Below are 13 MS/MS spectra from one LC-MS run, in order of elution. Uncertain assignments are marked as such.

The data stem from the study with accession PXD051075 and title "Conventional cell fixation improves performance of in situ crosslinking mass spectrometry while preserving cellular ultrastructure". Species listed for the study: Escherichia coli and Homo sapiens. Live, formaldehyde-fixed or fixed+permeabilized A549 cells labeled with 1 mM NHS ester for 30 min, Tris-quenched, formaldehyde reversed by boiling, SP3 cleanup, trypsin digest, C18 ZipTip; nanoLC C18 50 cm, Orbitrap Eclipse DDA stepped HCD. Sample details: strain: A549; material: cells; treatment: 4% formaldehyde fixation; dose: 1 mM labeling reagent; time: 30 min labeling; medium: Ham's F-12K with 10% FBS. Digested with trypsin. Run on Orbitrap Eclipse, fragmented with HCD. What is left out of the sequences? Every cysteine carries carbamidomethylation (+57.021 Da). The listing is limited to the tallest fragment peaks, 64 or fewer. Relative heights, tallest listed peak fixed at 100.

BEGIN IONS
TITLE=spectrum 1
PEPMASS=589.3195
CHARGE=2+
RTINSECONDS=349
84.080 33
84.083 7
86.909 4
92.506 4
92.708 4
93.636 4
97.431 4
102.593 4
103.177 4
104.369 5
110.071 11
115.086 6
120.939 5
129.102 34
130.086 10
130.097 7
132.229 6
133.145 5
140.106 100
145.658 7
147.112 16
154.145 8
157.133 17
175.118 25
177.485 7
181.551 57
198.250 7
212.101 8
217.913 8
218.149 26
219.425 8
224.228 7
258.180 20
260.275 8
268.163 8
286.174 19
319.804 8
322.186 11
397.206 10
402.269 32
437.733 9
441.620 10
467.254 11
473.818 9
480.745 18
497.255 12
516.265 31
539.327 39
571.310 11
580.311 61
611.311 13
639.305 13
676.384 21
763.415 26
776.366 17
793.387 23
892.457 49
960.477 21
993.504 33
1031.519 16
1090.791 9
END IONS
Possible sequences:
1. K(prop)TESHHK(prop)AK (prob. 75%)
2. (prop)-KTESHHK(prop)AK (prob. 15%)
Assigned peaks for the leading candidate: 147.112 = y(1), 218.149 = y(2), 402.269 = y(3), 539.327 = y(4), 676.384 = y(5), 763.415 = y(6), 892.457 = y(7), 993.504 = y(8), 497.255 = y(8) 2+, 286.174 = b(2), 639.305 = b(5), 776.366 = b(6), 960.477 = b(7), 480.745 = b(7) 2+, 1031.519 = b(8), 516.265 = b(8) 2+, 129.102 = y(1)-H2O, 130.086 = y(1)-NH3, 268.163 = b(2)-H2O, 397.206 = b(3)-H2O, 157.133 = a(1), 258.180 = a(2), 611.311 = a(5), 580.311 = precursor-H2O 2+, 322.186 = int HK(prop), 84.080 = imm K-NH3, 110.071 = imm H

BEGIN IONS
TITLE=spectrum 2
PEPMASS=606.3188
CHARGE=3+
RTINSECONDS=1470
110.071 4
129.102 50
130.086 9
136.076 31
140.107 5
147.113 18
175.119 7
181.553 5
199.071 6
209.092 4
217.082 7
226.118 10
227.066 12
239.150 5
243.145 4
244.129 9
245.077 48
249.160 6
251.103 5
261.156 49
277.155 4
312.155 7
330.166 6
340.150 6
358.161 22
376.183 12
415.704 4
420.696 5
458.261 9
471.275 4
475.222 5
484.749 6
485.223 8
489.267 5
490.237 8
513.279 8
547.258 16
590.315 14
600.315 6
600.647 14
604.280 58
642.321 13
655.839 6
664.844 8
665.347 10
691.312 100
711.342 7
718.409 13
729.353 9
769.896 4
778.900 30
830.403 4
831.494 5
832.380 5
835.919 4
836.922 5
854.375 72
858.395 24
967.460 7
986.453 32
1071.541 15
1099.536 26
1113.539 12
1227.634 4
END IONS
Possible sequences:
1. VRQEESEQIKTLN(deam)NK (prob. 99%)
Assigned peaks: 147.113 = y(1), 261.156 = y(2), 376.183 = y(3), 489.267 = y(4), 590.315 = y(5), 718.409 = y(6), 831.494 = y(7), 513.279 = b(4), 642.321 = b(5), 729.353 = b(6), 858.395 = b(7), 986.453 = b(8), 1099.536 = b(9), 1227.634 = b(10), 664.844 = b(11) 2+, 778.900 = b(13) 2+, 835.919 = b(14) 2+, 129.102 = y(1)-H2O, 130.086 = y(1)-NH3, 243.145 = y(2)-H2O, 244.129 = y(2)-NH3, 471.275 = y(8)-H2O 2+, 239.150 = b(2)-NH3, 711.342 = b(6)-H2O, 420.696 = b(7)-H2O 2+, 655.839 = b(11)-H2O 2+, 769.896 = b(13)-H2O 2+, 830.403 = a(7), 1071.541 = a(9), 600.315 = precursor-H2O 3+, 600.647 = precursor-NH3 3+, 312.155 = int TLN(deam)-H2O, 330.166 = int TLN(deam), 458.261 = int KTLN(deam), 665.347 = b(11) 2+ 13C

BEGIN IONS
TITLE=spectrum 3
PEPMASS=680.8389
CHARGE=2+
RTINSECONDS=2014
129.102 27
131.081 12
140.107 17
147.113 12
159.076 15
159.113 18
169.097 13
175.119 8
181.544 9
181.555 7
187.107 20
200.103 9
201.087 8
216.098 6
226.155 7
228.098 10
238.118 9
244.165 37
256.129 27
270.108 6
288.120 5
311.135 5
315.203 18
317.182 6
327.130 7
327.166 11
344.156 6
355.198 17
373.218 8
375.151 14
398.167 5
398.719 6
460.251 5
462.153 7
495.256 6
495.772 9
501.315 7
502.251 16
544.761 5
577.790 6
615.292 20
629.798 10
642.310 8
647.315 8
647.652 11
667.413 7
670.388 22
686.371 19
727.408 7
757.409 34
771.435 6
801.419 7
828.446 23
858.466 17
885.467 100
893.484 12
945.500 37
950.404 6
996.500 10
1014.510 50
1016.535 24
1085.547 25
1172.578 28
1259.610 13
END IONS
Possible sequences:
1. VSSAEGAAK(prop)EEPK via the M+2 peak (prob. 90%)
Assigned peaks: 147.113 = y(1), 244.165 = y(2), 502.251 = y(4), 686.371 = y(5), 757.409 = y(6), 828.446 = y(7), 885.467 = y(8), 1014.510 = y(9), 1085.547 = y(10), 1172.578 = y(11), 1259.610 = y(12), 187.107 = b(2), 129.102 = y(1)-H2O, 226.155 = y(2)-H2O, 355.198 = y(3)-H2O, 996.500 = y(9)-H2O, 577.790 = y(11)-H2O 2+, 169.097 = b(2)-H2O, 256.129 = b(3)-H2O, 327.166 = b(4)-H2O, 159.113 = a(2), 131.081 = int SA-CO, 159.076 = int SA, 200.103 = int GAA, 201.087 = int AE, 270.108 = int SAE-H2O, 288.120 = int SAE, 375.151 = int SSAE

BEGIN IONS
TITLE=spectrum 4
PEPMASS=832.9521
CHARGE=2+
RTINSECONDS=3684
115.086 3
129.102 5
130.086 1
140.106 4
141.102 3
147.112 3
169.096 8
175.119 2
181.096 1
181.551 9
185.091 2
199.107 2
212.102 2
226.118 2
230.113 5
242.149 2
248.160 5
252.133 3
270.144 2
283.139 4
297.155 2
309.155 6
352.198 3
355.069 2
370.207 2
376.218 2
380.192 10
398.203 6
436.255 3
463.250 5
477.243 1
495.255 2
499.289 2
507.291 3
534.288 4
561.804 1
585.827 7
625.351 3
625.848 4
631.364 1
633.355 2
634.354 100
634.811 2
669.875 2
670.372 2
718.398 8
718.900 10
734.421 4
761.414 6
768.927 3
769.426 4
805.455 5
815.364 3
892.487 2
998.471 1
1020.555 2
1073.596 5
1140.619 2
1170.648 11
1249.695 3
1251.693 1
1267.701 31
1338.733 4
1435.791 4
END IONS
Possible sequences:
1. GATPAPPGK(prop)AGAVASQTK (prob. 90%)
Assigned peaks: 147.112 = y(1), 248.160 = y(2), 376.218 = y(3), 463.250 = y(4), 534.288 = y(5), 633.355 = y(6), 761.414 = y(8), 1073.596 = y(11), 1170.648 = y(12), 585.827 = y(12) 2+, 1267.701 = y(13), 634.354 = y(13) 2+, 1338.733 = y(14), 669.875 = y(14) 2+, 1435.791 = y(15), 718.398 = y(15) 2+, 768.927 = y(16) 2+, 230.113 = b(3), 398.203 = b(5), 495.255 = b(6), 129.102 = y(1)-H2O, 130.086 = y(1)-NH3, 1249.695 = y(13)-H2O, 625.351 = y(13)-H2O 2+, 212.102 = b(3)-H2O, 309.155 = b(4)-H2O, 380.192 = b(5)-H2O, 477.243 = b(6)-H2O, 370.207 = a(5), 141.102 = int PA-CO, 169.096 = int PA, 181.096 = int TP-H2O, 199.107 = int TP, 242.149 = int GK(prop), 252.133 = int PPG, 270.144 = int ATP, 436.255 = int PPGK(prop), 507.291 = int PPGK(prop)A, 625.848 = y(13)-H2O 2+ 13C, 670.372 = y(14) 2+ 13C, 718.900 = y(15) 2+ 13C, 769.426 = y(16) 2+ 13C

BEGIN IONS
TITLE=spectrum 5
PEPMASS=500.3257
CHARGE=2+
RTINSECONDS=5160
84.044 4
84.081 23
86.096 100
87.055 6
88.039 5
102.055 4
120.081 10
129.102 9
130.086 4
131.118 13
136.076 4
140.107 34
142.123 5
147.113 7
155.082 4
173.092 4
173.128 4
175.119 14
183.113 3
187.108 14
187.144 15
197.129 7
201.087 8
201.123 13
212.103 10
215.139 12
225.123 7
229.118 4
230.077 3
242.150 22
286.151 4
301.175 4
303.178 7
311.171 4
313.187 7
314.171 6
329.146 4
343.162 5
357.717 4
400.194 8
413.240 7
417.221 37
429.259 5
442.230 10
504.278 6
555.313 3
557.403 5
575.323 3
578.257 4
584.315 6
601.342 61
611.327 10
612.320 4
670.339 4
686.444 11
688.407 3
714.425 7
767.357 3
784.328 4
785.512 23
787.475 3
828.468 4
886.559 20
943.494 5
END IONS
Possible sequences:
1. ITVEK(prop)IIK (prob. 90%)
Assigned peaks: 147.113 = y(1), 557.403 = y(4), 686.444 = y(5), 785.512 = y(6), 886.559 = y(7), 215.139 = b(2), 129.102 = y(1)-H2O, 130.086 = y(1)-NH3, 197.129 = b(2)-H2O, 187.144 = a(2), 413.240 = int VEK(prop), 84.044 = imm E-H2O, 84.081 = imm K-NH3, 86.096 = imm L/I, 102.055 = imm E

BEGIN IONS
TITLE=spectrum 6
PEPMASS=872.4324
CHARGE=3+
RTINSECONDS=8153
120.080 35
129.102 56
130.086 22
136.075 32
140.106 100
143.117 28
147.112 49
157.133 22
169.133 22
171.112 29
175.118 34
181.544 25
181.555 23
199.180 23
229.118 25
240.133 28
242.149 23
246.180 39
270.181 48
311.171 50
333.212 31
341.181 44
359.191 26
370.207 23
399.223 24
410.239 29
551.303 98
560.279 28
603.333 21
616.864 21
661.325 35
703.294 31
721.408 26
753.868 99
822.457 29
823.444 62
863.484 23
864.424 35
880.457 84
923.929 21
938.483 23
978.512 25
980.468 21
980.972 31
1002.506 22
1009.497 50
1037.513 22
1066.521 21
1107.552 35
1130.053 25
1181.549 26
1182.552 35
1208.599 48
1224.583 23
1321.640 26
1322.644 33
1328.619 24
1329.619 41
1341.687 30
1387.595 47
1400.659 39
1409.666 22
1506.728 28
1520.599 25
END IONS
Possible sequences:
1. SSK(prop)GQIIGNFQAFDEDTGLPAHAR (prob. 40%)
2. none of these (prob. 60%)
Assigned peaks: 175.118 = y(1), 551.303 = y(5), 721.408 = y(7), 822.457 = y(8), 1066.521 = y(10), 1181.549 = y(11), 1328.619 = y(12), 359.191 = b(3), 341.181 = b(3)-H2O, 120.080 = imm F, 1182.552 = y(11) 13C

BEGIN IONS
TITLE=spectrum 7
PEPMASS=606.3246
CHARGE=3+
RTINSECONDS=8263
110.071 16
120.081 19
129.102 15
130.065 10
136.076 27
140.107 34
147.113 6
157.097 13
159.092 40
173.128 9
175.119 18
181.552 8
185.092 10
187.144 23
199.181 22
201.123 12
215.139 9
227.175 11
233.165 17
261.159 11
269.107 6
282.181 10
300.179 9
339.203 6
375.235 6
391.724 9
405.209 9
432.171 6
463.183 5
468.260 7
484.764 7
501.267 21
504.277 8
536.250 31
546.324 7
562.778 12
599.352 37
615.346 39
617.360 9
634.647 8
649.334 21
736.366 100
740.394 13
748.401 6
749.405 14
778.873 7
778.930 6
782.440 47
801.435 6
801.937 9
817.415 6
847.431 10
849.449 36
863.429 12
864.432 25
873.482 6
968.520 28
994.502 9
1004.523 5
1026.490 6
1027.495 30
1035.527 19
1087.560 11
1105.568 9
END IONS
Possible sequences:
1. KGTDVPK(prop)WISIMTER (prob. 90%)
Assigned peaks: 175.119 = y(1), 405.209 = y(3), 536.250 = y(4), 649.334 = y(5), 736.366 = y(6), 849.449 = y(7), 1035.527 = y(8), 501.267 = b(5), 782.440 = b(7), 391.724 = b(7) 2+, 968.520 = b(8), 484.764 = b(8) 2+, 748.401 = b(13)-H2O 2+, 468.260 = int PK(prop)W, 159.092 = imm W

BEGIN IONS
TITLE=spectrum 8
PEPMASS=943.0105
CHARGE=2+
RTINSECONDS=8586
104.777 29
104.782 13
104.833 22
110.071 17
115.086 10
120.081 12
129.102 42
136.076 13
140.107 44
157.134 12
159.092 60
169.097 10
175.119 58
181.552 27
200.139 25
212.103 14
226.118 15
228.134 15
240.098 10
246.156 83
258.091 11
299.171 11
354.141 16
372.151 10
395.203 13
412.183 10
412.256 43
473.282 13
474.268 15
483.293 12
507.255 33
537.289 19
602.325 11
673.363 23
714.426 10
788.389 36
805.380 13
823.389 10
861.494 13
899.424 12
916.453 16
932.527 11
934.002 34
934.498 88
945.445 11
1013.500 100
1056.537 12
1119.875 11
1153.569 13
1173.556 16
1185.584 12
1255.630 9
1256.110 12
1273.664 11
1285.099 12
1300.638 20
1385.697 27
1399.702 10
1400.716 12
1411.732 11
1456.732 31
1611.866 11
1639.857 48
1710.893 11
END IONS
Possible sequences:
1. NLK(prop)ASLENSLREVEAR (prob. 40%)
2. none of these (prob. 60%)
Assigned peaks: 175.119 = y(1), 246.156 = y(2), 474.268 = y(4), 537.289 = y(9) 2+, 228.134 = b(2), 412.256 = b(3), 483.293 = b(4), 1639.857 = b(14), 1710.893 = b(15), 1056.537 = y(9)-NH3, 1185.584 = y(10)-NH3, 1385.697 = y(12)-NH3, 1456.732 = y(13)-NH3, 200.139 = a(2), 1611.866 = a(14), 934.002 = precursor-H2O 2+, 934.498 = precursor-NH3 2+

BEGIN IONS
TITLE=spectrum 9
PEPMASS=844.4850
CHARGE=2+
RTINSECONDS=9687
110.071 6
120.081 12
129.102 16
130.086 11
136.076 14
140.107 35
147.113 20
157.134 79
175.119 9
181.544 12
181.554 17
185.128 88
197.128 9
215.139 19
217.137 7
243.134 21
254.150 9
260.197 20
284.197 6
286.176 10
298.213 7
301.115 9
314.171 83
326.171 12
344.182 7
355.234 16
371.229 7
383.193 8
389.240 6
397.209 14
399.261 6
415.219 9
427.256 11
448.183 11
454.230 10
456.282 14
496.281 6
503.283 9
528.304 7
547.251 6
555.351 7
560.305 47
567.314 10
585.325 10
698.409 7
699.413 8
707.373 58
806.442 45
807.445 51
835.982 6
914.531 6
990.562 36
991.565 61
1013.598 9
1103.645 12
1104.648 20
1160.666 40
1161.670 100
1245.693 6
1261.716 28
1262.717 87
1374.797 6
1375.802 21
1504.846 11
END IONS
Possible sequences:
1. ALELTGLK(prop)VFGNEIK (prob. 90%)
Assigned peaks: 147.113 = y(1), 260.197 = y(2), 389.240 = y(3), 503.283 = y(4), 560.305 = y(5), 707.373 = y(6), 806.442 = y(7), 990.562 = y(8), 1103.645 = y(9), 1160.666 = y(10), 1261.716 = y(11), 1374.797 = y(12), 185.128 = b(2), 314.171 = b(3), 427.256 = b(4), 528.304 = b(5), 585.325 = b(6), 698.409 = b(7), 129.102 = y(1)-H2O, 130.086 = y(1)-NH3, 371.229 = y(3)-H2O, 567.314 = b(6)-H2O, 157.134 = a(2), 286.176 = a(3), 399.261 = a(4), 197.128 = int LT-H2O, 215.139 = int LT, 243.134 = int LE, 284.197 = int K(prop)V, 298.213 = int LK(prop), 301.115 = int GNE, 326.171 = int ELT-H2O, 344.182 = int ELT, 355.234 = int GLK(prop), 448.183 = int FGNE, 456.282 = int TGLK(prop), 120.081 = imm F

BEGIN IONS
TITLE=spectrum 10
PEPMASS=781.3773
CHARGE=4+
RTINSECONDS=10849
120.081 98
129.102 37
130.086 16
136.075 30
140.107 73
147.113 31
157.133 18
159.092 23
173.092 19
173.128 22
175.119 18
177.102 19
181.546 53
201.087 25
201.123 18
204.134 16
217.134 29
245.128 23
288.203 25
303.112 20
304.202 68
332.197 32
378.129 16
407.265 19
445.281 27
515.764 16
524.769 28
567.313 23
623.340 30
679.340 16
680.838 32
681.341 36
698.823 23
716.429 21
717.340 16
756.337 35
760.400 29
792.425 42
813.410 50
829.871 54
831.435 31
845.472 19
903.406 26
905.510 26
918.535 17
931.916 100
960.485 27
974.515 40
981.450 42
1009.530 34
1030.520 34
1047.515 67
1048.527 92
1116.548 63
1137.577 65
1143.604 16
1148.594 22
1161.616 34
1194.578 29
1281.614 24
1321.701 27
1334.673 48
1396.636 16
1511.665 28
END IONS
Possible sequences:
1. K(prop)FISDKDASIVGFFDDSFSEAHSEFLK (prob. 90%)
Assigned peaks: 147.113 = y(1), 407.265 = y(3), 204.134 = y(3) 2+, 623.340 = y(5), 760.400 = y(6), 831.435 = y(7), 960.485 = y(8), 1047.515 = y(9), 1194.578 = y(10), 1281.614 = y(11), 1396.636 = y(12), 698.823 = y(12) 2+, 1511.665 = y(13), 756.337 = y(13) 2+, 829.871 = y(14) 2+, 903.406 = y(15) 2+, 931.916 = y(16) 2+, 981.450 = y(17) 2+, 332.197 = b(2), 445.281 = b(3), 1048.527 = b(9), 524.769 = b(9) 2+, 1161.616 = b(10), 129.102 = y(1)-H2O, 130.086 = y(1)-NH3, 1030.520 = b(9)-H2O, 515.764 = b(9)-H2O 2+, 1143.604 = b(10)-H2O, 157.133 = a(1), 304.202 = a(2), 173.092 = int EA-CO, 173.128 = int IS-CO, 201.087 = int EA, 201.123 = int IS, 378.129 = int FDD, 120.081 = imm F

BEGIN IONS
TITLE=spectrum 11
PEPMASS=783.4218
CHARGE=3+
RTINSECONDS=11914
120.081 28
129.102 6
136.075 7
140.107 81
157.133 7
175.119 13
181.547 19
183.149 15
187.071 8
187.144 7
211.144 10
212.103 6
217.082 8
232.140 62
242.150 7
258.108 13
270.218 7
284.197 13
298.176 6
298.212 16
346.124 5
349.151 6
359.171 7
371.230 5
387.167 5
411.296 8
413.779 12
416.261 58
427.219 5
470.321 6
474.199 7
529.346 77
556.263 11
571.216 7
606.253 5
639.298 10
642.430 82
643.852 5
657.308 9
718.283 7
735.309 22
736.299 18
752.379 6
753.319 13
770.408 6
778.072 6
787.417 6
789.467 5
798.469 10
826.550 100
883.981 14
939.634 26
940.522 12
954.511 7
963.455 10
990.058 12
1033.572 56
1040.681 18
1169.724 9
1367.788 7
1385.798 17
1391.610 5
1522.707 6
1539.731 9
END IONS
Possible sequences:
1. EGAFSNFPISEETIK(prop)LLK(prop)GR (prob. 90%)
Assigned peaks: 175.119 = y(1), 232.140 = y(2), 416.261 = y(3), 529.346 = y(4), 642.430 = y(5), 826.550 = y(6), 413.779 = y(6) 2+, 939.634 = y(7), 470.321 = y(7) 2+, 1040.681 = y(8), 1169.724 = y(9), 1385.798 = y(11), 798.469 = y(13) 2+, 187.071 = b(2), 258.108 = b(3), 606.253 = b(6), 753.319 = b(7), 963.455 = b(9), 1522.707 = b(14), 1367.788 = y(11)-H2O, 789.467 = y(13)-H2O 2+, 387.167 = b(4)-H2O, 474.199 = b(5)-H2O, 735.309 = b(7)-H2O, 736.299 = b(7)-NH3, 1391.610 = b(13)-H2O, 183.149 = int PI-CO, 211.144 = int PI, 217.082 = int SE, 242.150 = int K(prop)G, 270.218 = int IK(prop)-CO, 298.176 = int PIS, 298.212 = int IK(prop), 346.124 = int SEE, 349.151 = int FSN, 359.171 = int NFP, 411.296 = int IK(prop)L, 427.219 = int PISE, 556.263 = int PISEE, 657.308 = int PISEET, 120.081 = imm F

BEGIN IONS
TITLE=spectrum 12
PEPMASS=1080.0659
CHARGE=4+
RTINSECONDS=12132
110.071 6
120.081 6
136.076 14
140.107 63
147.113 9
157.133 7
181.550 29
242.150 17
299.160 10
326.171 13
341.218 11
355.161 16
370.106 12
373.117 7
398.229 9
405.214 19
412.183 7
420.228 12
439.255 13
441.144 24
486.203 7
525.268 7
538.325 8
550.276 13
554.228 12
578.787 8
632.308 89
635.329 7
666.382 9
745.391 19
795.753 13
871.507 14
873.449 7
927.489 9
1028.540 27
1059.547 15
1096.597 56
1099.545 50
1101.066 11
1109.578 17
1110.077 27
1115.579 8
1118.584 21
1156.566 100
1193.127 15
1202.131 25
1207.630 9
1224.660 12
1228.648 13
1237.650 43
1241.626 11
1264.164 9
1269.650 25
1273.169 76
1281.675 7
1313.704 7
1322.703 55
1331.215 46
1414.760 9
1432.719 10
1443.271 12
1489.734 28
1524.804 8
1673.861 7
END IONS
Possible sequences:
1. LTLYDIAHTPGVAADLSHIETK(prop)AAVK(prop)GYLGPEQLPDCLK (prob. 90%)
Assigned peaks: 147.113 = y(1), 420.228 = y(3), 632.308 = y(5), 745.391 = y(6), 873.449 = y(7), 1099.545 = y(9), 550.276 = y(9) 2+, 1156.566 = y(10), 578.787 = y(10) 2+, 1269.650 = y(11), 635.329 = y(11) 2+, 1432.719 = y(12), 1489.734 = y(13), 1673.861 = y(14), 927.489 = b(8), 1028.540 = b(9), 1281.675 = b(12), 1059.547 = b(20) 2+, 1110.077 = b(21) 2+, 1202.131 = b(22) 2+, 1237.650 = b(23) 2+, 1273.169 = b(24) 2+, 1322.703 = b(25) 2+, 1414.760 = b(26) 2+, 1443.271 = b(27) 2+, 1524.804 = b(28) 2+, 1101.066 = b(21)-H2O 2+, 1193.127 = b(22)-H2O 2+, 1228.648 = b(23)-H2O 2+, 1264.164 = b(24)-H2O 2+, 1313.704 = b(25)-H2O 2+, 242.150 = int K(prop)G, 326.171 = int LPD, 341.218 = int VK(prop)G, 355.161 = int PEQ, 373.117 = int PDC, 405.214 = int K(prop)GY, 412.183 = int GPEQ, 486.203 = int LPDC, 110.071 = imm H, 136.076 = imm Y

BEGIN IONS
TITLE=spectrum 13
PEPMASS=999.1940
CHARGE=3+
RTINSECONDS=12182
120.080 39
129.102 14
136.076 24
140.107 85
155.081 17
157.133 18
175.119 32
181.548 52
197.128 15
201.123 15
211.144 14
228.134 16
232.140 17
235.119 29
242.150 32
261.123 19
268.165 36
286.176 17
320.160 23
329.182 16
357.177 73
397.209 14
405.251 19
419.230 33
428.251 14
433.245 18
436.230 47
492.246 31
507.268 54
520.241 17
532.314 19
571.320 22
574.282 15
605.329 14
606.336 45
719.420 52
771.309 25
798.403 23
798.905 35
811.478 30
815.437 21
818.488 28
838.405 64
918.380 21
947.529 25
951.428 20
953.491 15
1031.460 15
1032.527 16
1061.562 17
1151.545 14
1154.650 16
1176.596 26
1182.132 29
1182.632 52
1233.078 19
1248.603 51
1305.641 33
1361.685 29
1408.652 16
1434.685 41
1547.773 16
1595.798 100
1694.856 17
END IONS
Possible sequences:
1. K(prop)GDYLGK(prop)TVQVVPHITDAIQEWVMR (prob. 90%)
Assigned peaks: 175.119 = y(1), 1032.527 = y(8), 574.282 = y(9) 2+, 1248.603 = y(10), 1361.685 = y(11), 1595.798 = y(13), 798.403 = y(13) 2+, 1694.856 = y(14), 1061.562 = y(18) 2+, 1182.132 = y(20) 2+, 242.150 = b(2), 357.177 = b(3), 520.241 = b(4), 157.133 = a(1), 329.182 = a(3), 492.246 = a(4), 428.251 = int TVQV, 136.076 = imm Y, 798.905 = y(13) 2+ 13C, 1182.632 = y(20) 2+ 13C